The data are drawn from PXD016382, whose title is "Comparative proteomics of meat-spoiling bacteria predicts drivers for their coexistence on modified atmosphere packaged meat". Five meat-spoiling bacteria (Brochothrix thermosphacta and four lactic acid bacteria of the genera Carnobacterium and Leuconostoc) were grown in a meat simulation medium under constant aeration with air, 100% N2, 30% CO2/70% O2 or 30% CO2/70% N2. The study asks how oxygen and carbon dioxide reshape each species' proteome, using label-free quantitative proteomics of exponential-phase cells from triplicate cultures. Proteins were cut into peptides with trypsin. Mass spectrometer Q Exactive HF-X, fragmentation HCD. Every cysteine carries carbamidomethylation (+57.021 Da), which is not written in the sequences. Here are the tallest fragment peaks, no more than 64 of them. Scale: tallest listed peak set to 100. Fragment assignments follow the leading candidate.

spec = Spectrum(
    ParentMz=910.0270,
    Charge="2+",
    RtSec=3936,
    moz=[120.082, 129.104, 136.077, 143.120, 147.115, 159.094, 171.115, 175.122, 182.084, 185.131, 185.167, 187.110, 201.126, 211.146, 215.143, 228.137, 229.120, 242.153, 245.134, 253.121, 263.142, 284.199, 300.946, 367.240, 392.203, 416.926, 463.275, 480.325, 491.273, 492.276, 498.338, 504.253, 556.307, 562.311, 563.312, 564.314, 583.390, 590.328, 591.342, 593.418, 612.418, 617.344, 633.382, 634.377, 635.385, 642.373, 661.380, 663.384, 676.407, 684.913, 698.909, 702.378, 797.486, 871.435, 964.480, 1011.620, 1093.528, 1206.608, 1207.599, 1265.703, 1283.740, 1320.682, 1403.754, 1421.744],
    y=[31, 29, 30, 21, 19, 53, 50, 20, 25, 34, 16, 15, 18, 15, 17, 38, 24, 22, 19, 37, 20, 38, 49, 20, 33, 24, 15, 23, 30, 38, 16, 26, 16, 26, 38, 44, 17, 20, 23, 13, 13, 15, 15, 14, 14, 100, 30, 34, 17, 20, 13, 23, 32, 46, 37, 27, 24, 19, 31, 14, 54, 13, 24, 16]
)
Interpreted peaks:
ion	m/z
b(12)(2+)	642.373
b(12)	1283.740
internal IAV	284.199
y(2)	253.121
b(7)	797.486
Imm-Y	136.077
b(9)	1011.620
y(1)	182.084
internal GIA	242.153
b(5)	583.390
b(13)(2+)	698.909
What it could be:
#1 KLDIIDVLTTNGIAVAY (prob. 0.85)
Modified residues: none; Chemical formula: C83H139N19O26; Calculated mass: 1818.0139 Da; Precursor mass error: +14.1 ppm; Source protein: Helix-turn-helix transcriptional regulator (RAK27_03760, A0AAW9JW89); Species: Carnobacterium maltaromaticum; Neutral mass: 1818.039 Da; Residues the ladder does not order: K1-I5, D6-V7, L8-T9, T10-G12, A14-V15